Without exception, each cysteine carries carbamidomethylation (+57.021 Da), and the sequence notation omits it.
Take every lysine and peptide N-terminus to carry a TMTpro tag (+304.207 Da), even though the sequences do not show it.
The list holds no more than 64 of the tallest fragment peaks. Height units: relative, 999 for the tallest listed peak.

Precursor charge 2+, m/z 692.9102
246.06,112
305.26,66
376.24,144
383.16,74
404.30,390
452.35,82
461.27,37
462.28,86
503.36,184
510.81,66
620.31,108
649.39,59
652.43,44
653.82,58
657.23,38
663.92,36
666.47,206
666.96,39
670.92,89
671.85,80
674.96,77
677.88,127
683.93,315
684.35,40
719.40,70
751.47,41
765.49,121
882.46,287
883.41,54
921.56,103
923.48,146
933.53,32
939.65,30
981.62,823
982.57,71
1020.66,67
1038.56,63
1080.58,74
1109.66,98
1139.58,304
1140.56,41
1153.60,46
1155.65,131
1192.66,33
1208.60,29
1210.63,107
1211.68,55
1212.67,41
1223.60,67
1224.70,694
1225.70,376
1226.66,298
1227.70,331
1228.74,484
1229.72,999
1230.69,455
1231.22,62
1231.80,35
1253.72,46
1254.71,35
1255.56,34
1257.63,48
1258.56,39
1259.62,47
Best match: VVYVSSVATR, 99%
Modified residues: only the fixed ones
Molecular formula: C56[13C]7H106N14[15N]2O18
Calculated monoisotopic mass: 1383.8047 Da
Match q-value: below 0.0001
Neutral mass: 1383.806 Da
Order not shown by the fragments: none
Identified fragments:
376.24 → a1
404.30 → b1
503.36 → b2
620.31 → y6
649.39 → b3-NH3
666.47 → b3
683.93 → precursor-H2O^2
719.40 → y7
765.49 → b4
882.46 → y8
883.41 → y8 isotope
921.56 → b6-H2O
939.65 → b6
981.62 → y9
982.57 → y9 isotope
1020.66 → b7-H2O
1038.56 → b7
1109.66 → b8
1192.66 → b9-H2O
1210.63 → b9
1211.68 → b9 isotope

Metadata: The sample comes from Streptomyces formicae. The sample: material: whole-cell biomass; medium: SFM agar; time: 5 days growth. The proteins were cleaved with trypsin. Precursors were fragmented using CID; instrument: Orbitrap Eclipse. Fragment masses are of low resolution, good to about 0.5 m/z.